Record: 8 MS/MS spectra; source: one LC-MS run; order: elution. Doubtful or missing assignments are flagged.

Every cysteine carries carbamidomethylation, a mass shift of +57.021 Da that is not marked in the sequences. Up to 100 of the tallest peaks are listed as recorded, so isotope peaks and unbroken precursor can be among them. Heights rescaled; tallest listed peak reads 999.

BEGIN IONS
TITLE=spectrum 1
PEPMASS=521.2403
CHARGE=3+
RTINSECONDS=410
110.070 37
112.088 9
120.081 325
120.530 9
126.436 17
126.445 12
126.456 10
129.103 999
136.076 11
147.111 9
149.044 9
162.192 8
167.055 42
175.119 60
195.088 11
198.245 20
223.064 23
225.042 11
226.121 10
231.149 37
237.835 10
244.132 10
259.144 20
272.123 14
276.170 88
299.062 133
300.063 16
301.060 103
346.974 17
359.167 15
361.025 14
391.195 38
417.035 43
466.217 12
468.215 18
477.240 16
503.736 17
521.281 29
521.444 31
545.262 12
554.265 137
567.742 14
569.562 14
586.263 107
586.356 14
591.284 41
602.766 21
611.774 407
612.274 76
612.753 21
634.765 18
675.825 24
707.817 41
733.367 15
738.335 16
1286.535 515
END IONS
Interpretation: none found

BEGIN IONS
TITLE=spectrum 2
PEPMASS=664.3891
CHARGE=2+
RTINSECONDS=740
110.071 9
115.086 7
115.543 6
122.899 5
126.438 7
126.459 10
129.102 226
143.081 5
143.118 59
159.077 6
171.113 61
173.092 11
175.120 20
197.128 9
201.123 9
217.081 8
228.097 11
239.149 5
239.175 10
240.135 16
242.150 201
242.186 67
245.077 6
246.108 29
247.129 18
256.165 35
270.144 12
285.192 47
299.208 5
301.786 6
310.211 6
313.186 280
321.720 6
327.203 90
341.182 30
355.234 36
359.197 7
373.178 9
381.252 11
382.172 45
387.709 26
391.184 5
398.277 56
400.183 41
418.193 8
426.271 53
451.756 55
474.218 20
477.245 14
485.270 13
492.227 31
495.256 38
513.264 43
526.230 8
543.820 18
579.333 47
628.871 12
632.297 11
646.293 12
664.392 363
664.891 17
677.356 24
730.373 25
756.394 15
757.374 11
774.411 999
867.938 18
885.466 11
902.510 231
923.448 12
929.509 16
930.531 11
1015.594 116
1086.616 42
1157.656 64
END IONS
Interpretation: AVAALKPATTGTAR
Est. probability: 0.90
Annotated peaks: y8 = 774.411, precursor 2+ = 664.392, b4 = 313.186, y9 = 902.510, b3 = 242.150, y10 = 1015.594, int LK = 242.186, y12 = 1157.656, b2 = 171.113, a2 = 143.118, a5 = 398.277, y9 2+ = 451.756, b5 = 426.271, a4 = 285.192, y12 2+ = 579.333, y11 = 1086.616, int VAAL = 355.234, int AAL = 256.165, y8 2+ = 387.709, y7 = 677.356, y1 = 175.120, y11 2+ = 543.820, precursor 2+ M+1 = 664.891, y8-H2O = 756.394, int PAT = 270.144, y13 2+ = 628.871, int AT = 173.092, y8-NH3 = 757.374, y9-NH3 = 885.466, int AA-CO = 115.086, int TG = 159.077, int AA = 143.081

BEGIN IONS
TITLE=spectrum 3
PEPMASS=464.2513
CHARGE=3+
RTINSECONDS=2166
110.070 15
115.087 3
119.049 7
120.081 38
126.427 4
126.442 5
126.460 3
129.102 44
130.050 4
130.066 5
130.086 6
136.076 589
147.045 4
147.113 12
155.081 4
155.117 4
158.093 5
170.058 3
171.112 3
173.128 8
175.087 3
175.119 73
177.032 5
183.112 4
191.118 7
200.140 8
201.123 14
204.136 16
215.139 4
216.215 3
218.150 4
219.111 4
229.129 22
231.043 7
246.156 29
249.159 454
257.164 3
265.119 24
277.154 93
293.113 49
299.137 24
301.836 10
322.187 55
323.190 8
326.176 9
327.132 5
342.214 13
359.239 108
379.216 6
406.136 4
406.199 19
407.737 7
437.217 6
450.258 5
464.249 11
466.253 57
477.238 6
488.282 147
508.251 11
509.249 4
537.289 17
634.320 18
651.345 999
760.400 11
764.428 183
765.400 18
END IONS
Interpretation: unknown

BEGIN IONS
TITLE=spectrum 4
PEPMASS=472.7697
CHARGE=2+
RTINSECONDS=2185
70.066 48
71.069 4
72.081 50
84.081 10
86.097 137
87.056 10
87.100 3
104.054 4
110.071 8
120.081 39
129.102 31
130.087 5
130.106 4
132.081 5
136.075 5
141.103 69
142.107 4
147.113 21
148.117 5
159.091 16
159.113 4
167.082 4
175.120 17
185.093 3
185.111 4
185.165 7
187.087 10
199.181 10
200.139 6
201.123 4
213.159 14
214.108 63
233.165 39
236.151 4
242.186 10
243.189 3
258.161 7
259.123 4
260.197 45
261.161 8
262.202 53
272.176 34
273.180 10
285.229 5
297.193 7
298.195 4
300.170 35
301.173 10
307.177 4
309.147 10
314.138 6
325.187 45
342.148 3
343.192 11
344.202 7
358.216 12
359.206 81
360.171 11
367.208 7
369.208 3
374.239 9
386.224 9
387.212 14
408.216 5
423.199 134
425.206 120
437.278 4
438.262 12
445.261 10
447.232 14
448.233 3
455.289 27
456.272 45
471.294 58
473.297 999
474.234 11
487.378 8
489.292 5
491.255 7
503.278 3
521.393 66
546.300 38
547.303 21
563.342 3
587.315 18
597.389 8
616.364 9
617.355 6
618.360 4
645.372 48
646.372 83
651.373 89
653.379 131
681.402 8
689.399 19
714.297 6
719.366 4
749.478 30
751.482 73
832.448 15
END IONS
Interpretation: IWVVNTGR
Est. probability: 0.55
Annotated peaks: imm(L/I) = 86.097, imm(V) = 72.081, y6 = 645.372, y5 = 546.300, b2 = 300.170, a2 = 272.176, y5 M+1 = 547.303, y1 = 175.120, imm(W) = 159.091, y4 = 447.232, b2 M+1 = 301.173, imm(N) = 87.056, a2 M+1 = 273.180, y4 M+1 = 448.233, imm(L/I) M+1 = 87.100

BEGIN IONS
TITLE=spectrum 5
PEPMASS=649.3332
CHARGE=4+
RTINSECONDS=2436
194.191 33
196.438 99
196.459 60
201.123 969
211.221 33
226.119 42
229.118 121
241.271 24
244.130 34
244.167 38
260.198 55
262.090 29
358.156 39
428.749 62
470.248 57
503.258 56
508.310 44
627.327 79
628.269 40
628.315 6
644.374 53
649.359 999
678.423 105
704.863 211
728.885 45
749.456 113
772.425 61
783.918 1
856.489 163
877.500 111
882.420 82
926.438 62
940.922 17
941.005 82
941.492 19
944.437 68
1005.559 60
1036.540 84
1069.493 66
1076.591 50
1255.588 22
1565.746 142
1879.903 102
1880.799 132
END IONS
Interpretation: DLEDKLTELEHENKQQQQQIK
Est. probability: 0.90
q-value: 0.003
Annotated peaks: a2 = 201.123, y11 2+ = 704.863, b2 = 229.118, y10-H2O 2+ = 627.327, b8-H2O = 926.438, y6 = 772.425, y11 3+ = 470.248, y2 = 260.198, y5 = 644.374, b3 = 358.156, int DK = 244.130

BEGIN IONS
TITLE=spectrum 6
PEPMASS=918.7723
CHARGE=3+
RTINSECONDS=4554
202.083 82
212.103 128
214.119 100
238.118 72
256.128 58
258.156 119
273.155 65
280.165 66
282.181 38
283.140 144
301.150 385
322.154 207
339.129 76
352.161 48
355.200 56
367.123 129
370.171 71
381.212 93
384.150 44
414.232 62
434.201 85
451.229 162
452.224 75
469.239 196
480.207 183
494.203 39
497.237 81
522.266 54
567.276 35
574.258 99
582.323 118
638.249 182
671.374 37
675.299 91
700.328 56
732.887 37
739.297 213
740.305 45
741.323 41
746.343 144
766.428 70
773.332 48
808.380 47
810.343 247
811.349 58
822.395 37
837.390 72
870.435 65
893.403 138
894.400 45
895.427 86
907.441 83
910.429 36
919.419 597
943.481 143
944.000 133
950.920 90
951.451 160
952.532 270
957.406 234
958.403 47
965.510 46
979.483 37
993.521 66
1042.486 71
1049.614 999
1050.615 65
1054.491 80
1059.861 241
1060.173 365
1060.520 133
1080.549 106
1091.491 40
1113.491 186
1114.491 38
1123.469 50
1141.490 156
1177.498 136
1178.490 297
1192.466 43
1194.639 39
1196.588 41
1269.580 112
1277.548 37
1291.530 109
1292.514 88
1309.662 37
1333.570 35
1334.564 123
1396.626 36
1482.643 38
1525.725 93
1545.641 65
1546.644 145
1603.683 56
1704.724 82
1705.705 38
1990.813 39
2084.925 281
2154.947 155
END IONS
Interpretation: no reliable match

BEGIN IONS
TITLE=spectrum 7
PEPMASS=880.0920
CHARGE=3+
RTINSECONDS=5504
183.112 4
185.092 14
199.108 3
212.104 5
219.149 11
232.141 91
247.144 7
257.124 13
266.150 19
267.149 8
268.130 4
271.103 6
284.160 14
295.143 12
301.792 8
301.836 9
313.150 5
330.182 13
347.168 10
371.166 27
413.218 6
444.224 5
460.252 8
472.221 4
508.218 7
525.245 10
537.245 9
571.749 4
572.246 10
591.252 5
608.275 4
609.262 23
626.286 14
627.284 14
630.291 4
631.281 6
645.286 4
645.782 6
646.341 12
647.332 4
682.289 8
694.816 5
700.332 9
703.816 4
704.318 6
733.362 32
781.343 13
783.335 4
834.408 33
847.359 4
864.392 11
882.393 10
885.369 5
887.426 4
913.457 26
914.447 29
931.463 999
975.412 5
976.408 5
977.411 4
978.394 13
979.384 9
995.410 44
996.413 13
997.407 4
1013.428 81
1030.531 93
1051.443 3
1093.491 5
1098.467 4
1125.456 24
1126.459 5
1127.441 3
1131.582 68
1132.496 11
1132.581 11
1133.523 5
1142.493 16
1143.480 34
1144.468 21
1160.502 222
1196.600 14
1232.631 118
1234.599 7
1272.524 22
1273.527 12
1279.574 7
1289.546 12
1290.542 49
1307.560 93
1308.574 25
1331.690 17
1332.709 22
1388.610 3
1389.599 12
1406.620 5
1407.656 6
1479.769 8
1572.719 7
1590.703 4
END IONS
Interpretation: not identified

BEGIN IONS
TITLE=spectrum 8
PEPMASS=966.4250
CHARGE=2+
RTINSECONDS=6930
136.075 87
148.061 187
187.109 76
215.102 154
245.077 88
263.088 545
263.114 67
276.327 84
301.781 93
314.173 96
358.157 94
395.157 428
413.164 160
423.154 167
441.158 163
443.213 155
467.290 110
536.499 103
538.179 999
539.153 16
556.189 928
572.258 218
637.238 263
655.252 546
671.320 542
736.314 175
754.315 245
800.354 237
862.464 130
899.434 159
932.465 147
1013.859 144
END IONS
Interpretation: no peptide assigned

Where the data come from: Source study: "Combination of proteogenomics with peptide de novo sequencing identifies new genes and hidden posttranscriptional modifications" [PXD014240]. Organism of origin: Sordaria macrospora. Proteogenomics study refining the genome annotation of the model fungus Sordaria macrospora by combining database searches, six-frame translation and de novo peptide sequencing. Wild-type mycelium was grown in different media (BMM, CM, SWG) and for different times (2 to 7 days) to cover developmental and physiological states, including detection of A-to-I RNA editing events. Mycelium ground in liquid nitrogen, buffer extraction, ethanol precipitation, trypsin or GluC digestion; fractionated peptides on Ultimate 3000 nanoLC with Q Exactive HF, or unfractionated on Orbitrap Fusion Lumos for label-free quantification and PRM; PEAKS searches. The sample: strain: R19027 (wild type); genotype: wild type; genome: PRJNA391581; material: mycelium; time: 7 days; medium: BMM liquid medium; method: trypsin digestion, pH 8. The peptides result from digestion with trypsin.